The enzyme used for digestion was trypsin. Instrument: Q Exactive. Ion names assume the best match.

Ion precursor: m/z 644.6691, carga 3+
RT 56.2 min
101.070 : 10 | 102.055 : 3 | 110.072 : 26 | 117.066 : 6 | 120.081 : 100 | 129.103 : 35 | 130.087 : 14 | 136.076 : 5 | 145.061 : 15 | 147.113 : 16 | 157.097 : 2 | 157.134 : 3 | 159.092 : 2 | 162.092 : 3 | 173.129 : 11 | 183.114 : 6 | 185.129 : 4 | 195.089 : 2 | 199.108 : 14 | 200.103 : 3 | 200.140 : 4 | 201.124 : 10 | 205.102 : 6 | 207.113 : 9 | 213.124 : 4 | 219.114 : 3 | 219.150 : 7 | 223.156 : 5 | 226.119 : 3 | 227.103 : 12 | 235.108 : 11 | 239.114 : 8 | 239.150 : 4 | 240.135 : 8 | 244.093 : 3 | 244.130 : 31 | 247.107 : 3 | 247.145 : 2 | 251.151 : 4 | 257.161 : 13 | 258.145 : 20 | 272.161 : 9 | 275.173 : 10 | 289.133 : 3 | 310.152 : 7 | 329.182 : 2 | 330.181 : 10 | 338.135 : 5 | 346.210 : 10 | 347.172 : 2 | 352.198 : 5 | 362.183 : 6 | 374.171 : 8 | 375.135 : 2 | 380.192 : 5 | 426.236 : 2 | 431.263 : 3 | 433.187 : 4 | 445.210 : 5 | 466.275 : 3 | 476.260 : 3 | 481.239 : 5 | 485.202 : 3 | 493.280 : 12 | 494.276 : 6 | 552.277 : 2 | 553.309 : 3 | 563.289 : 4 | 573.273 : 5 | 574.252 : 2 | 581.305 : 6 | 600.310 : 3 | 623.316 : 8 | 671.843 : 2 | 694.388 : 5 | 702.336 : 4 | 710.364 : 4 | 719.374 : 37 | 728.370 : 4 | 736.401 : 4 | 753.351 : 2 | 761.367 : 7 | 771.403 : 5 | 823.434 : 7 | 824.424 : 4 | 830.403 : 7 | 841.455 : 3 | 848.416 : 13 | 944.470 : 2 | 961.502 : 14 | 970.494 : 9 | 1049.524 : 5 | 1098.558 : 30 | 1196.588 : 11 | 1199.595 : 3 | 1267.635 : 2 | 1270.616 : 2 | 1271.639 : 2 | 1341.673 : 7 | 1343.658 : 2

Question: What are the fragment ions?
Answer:
y1	147.11
y2	275.17
y3	346.21
y4	493.28
y4++	247.15
y6	719.37
y7	848.42
y8	961.50
y9	1098.56
y10++	600.31
y12	1341.67
y14++	771.40
b2	145.06
b3	244.13
y1-H2O	129.10
y1-NH3	130.09
y2-H2O	257.16
y2-NH3	258.15
y3-NH3	329.18
y7-H2O	830.40
y8-NH3	944.47
b3-H2O	226.12
a2	117.07
int(GV)	157.10
int(LA-CO)	157.13
int(SL-CO)	173.13
int(SL-H2O)	183.11
int(LA)	185.13
int(EP-CO)	199.11
int(AQ)	200.10
int(SL)	201.12
int(FS-CO)	207.11
int(FA)	219.11
int(HI-CO)	223.16
int(EP)	227.10
int(FS)	235.11
int(TH)	239.11
int(HI)	251.15
int(SLA)	272.16
int(ATH)	310.15
int(FAQ)	347.17
int(THI)	352.20
int(HIE-H2O)	362.18
int(PEF)	374.17
int(HIE)	380.19
int(PEFA)	445.21
int(THIE)	481.24
immonium Q	101.07
immonium E	102.06
immonium H	110.07
immonium F	120.08

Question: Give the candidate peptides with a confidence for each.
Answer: SGVFSLAATHIEPEFAQK
ID confidence: 99%

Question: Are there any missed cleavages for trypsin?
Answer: Missed cleavages: none.

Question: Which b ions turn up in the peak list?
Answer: b2 and b3.

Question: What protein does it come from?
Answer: Tyrosine-protein kinase G-rich domain-containing protein (HMPREF9195_00263, A0AA87NMZ6, Treponema medium), residues 154 to 171.